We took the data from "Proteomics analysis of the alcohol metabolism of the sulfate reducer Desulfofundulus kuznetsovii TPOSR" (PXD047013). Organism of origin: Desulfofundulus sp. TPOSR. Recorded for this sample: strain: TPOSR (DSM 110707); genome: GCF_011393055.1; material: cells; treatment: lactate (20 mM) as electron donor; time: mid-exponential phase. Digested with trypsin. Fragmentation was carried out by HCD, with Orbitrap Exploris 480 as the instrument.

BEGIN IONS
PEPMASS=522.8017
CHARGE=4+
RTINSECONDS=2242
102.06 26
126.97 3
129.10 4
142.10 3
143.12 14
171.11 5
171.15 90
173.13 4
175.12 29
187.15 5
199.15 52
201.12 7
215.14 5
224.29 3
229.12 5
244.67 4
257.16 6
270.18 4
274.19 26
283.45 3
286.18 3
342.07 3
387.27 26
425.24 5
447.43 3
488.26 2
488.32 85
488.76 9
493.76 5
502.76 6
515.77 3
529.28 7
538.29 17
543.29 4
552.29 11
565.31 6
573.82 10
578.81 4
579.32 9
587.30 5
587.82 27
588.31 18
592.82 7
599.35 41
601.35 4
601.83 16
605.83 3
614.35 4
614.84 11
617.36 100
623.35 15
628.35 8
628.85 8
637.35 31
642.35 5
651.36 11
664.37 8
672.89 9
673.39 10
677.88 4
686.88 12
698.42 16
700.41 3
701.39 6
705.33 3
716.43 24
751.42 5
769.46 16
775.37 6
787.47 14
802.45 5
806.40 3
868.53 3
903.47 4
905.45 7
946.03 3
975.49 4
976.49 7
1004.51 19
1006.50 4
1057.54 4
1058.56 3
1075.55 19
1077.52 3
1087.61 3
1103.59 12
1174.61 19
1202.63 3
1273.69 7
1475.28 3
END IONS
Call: VVSDKMDKTVVVAVETLVR, probability 99%
Calculated mass: 2087.1660 Da
Share of listed intensity explained: 66%
Cleavages seen: 14 of 18
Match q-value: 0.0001
Protein match: Small ribosomal subunit protein uS17 (rpsQ, A0A1M6G8N6)
Residues the ladder does not order: D4-D7
Fragment assignments: E immonium = 102.06, int(VA-CO) = 143.12, int(VA) = 171.11, a2 = 171.15, int(TV-CO) = 173.13, y1 = 175.12, int(TL-CO) = 187.15, b2 = 199.15, int(TV) = 201.12, int(TL) = 215.14, int(VE) = 229.12, y4 2+ = 244.67, y2-NH3 = 257.16, int(VVA) = 270.18, y2 = 274.19, b3 = 286.18, y3 = 387.27, y4 = 488.32, b9-H2O 2+ = 493.76, b9 2+ = 502.76, b10-H2O 2+ = 543.29, b10 2+ = 552.29, b11-H2O 2+ = 592.82, y5-H2O = 599.35, b11 2+ = 601.83, y5 = 617.36, b12 2+ = 651.36, b13-H2O 2+ = 677.88, b13 2+ = 686.88, y6-H2O = 698.42, y6 = 716.43, y7-H2O = 769.46, b7 = 775.37, y7 = 787.47, y8-H2O = 868.53, b8 = 903.47, b9 = 1004.51, b10 = 1103.59